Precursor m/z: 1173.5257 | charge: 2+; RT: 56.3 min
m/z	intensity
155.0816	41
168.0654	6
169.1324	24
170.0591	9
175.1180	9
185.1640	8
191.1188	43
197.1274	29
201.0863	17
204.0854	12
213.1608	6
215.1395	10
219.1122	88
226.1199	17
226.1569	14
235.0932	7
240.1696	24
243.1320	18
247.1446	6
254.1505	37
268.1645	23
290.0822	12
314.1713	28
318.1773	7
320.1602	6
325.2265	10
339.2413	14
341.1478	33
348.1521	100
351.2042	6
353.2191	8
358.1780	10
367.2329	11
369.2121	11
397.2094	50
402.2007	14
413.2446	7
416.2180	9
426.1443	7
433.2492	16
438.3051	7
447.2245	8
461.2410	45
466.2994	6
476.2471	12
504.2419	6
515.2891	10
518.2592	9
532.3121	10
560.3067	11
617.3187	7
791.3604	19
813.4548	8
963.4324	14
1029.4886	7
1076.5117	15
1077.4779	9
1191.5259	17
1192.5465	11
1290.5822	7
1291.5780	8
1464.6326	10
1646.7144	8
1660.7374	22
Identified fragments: 175.1180 is y1+; 290.0822 is b2+; 426.1443 is b4-H2O+; 476.2471 is y4+; 791.3604 is y6+; 963.4324 is y8+; 1076.5117 is y9+; 1191.5259 is y10+; 1290.5822 is y11+; 1291.5780 is y11+ isotope; 1464.6326 is y12+; 1660.7374 is y14+
Leading candidate: EC(cam)PGIEPVC(pam)VDLGDWEATER [40%]; or other [60%]

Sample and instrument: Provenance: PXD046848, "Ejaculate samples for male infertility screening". The sample derives from Homo sapiens. Experimental condition: material: whole ejaculate; clinical group: healthy normozoospermic fertile. Digestion was done with trypsin. Acquired on Q Exactive HF.